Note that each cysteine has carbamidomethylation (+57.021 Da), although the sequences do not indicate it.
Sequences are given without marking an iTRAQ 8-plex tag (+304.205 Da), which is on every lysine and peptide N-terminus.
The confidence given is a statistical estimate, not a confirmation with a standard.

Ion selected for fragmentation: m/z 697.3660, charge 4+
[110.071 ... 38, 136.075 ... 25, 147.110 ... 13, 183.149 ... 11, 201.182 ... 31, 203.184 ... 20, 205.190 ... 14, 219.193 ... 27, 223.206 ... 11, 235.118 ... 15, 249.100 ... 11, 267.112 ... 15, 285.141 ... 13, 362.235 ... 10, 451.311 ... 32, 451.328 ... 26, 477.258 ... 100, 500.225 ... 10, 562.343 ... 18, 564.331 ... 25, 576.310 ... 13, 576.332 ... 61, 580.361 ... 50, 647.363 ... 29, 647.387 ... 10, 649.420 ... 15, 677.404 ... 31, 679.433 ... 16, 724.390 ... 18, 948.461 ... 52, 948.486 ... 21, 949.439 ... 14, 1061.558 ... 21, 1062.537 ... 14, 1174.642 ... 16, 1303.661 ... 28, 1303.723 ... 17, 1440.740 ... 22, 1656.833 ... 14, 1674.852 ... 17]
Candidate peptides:
* GDVAEGDLIEHFSQFGTVEK [0.99]
Monoisotopic mass: 2785.4384 Da | Mass error: -1.3 ppm | Share of listed intensity explained: 59% | Bonds covered: 13 of 19 | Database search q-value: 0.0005 | Source protein: RRM domain-containing protein (HNRNPA0, A0ABI7YT43) | Organism: Felis catus | Observed mass: 2785.435 Da | Order not shown by the fragments: E5-D7, F12-S13, Q14-T17
Peak labels: 110.071 (imm. H), 249.100 (internal EH-H2O), 267.112 (internal EH), 362.235 (b1), 451.311 (y1), 477.258 (b2), 500.225 (internal HFSQ), 562.343 (y2-H2O), 576.332 (b3), 580.361 (y2), 647.363 (b4), 679.433 (y3), 948.461 (b7), 1061.558 (b8), 1174.642 (b9), 1303.661 (b10), 1440.740 (b11), 1656.833 (b13-H2O), 1674.852 (b13)

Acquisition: Sample organism: Felis catus. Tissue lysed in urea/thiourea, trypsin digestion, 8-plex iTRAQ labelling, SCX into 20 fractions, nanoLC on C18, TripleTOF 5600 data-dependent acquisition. Sample conditions: time: 7 days post-infection. Proteins were digested with trypsin. These spectra were measured on TripleTOF 5600.